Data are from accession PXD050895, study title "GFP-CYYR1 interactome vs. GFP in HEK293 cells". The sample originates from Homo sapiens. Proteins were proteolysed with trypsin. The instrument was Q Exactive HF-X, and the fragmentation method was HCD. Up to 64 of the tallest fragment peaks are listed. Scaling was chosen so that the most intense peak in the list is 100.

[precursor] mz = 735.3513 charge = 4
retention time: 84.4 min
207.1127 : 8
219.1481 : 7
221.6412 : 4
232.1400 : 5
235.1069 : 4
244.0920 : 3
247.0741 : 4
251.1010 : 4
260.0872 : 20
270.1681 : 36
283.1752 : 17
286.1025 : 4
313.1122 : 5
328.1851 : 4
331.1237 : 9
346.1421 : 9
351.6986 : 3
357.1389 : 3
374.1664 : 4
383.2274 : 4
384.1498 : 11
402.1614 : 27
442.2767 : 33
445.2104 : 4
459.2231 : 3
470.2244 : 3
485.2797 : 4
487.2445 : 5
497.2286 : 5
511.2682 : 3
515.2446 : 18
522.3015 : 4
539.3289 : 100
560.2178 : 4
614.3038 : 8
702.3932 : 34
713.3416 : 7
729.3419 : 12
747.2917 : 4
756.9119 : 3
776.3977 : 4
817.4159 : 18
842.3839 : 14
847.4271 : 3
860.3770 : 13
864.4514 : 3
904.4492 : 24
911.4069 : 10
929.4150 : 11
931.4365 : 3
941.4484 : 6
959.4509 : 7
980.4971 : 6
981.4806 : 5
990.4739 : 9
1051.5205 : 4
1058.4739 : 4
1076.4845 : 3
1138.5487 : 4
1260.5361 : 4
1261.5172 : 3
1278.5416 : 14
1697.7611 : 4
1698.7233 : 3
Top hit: SGDAAIVDMVPGKPMCVESFSDYPPLGR
Confidence in the match: 99%
Modifications: none
Molecular formula: C128H200N32O41S3
Calculated monoisotopic mass: 2937.3711 Da
Mass error: +1.7 ppm
Cleavages seen: 16 of 27
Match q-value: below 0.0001
Fragment matches:
207.1127 : 8 = internal SF-CO
219.1481 : 7 = ?
221.6412 : 4 = y4++
232.1400 : 5 = y2
235.1069 : 4 = internal SF
244.0920 : 3 = internal GDA
247.0741 : 4 = internal DM
251.1010 : 4 = ?
260.0872 : 20 = b3
270.1681 : 36 = y5++
283.1752 : 17 = internal PGK
286.1025 : 4 = ?
313.1122 : 5 = b4-H2O
328.1851 : 4 = internal IVD
331.1237 : 9 = b4
346.1421 : 9 = internal VDM
351.6986 : 3 = y6++
357.1389 : 3 = ?
374.1664 : 4 = a5
383.2274 : 4 = ?
384.1498 : 11 = b5-H2O
402.1614 : 27 = b5
442.2767 : 33 = y4
445.2104 : 4 = internal VDMV
459.2231 : 3 = internal IVDM
470.2244 : 3 = ?
485.2797 : 4 = ?
487.2445 : 5 = ?
497.2286 : 5 = ?
511.2682 : 3 = internal PGKPM
515.2446 : 18 = b6
522.3015 : 4 = y5-NH3
539.3289 : 100 = y5
560.2178 : 4 = internal PMCVE
614.3038 : 8 = ?
702.3932 : 34 = y6
713.3416 : 7 = ?
729.3419 : 12 = b8
747.2917 : 4 = ?
756.9119 : 3 = ?
776.3977 : 4 = ?
817.4159 : 18 = y7
842.3839 : 14 = ?
847.4271 : 3 = ?
860.3770 : 13 = b9
864.4514 : 3 = ?
904.4492 : 24 = y8
911.4069 : 10 = ?
929.4150 : 11 = ?
931.4365 : 3 = ?
941.4484 : 6 = ?
959.4509 : 7 = b10
980.4971 : 6 = ?
981.4806 : 5 = ?
990.4739 : 9 = y18++
1051.5205 : 4 = y9
1058.4739 : 4 = ?
1076.4845 : 3 = ?
1138.5487 : 4 = y10
1260.5361 : 4 = ?
1261.5172 : 3 = ?
1278.5416 : 14 = ?
1697.7611 : 4 = y15
1698.7233 : 3 = ?